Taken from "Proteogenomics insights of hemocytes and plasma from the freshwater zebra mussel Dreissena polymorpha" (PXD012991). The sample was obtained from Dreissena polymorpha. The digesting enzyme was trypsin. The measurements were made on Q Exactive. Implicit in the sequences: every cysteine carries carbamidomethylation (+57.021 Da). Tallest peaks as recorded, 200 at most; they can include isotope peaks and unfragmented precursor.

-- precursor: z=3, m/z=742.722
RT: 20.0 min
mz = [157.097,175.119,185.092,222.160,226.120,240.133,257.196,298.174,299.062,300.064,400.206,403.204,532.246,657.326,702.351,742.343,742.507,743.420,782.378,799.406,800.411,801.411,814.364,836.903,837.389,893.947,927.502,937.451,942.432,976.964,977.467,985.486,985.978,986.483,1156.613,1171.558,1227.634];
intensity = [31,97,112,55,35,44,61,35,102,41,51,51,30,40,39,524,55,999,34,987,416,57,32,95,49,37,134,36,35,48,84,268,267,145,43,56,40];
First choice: KKPSISENDATQKPGLENNR, probability 99%
Mods: none; Formula: C92H156N30O34; Theoretical neutral mass: 2225.1400 Da; Matched intensity: 52%; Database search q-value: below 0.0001; Observed mass: 2225.144 Da
Assignments: 157.097 [int(PS-CO)]; 175.119 [y1]; 185.092 [int(PS)]; 257.196 [b2]; 298.174 [int(PSI)]; 400.206 [y7 2+]; 403.204 [y3]; 532.246 [y4]; 657.326 [y18 3+]; 702.351 [y6]; 782.378 [y7-NH3]; 799.406 [y7]; 800.411 [y7 M+1]; 801.411 [y7 M+2]; 836.903 [y15 2+]; 927.502 [y8]; 976.964 [y18-NH3 2+]; 977.467 [y18-NH3 2+ M+1]; 985.486 [y18 2+]; 1156.613 [y10]; 1227.634 [y11]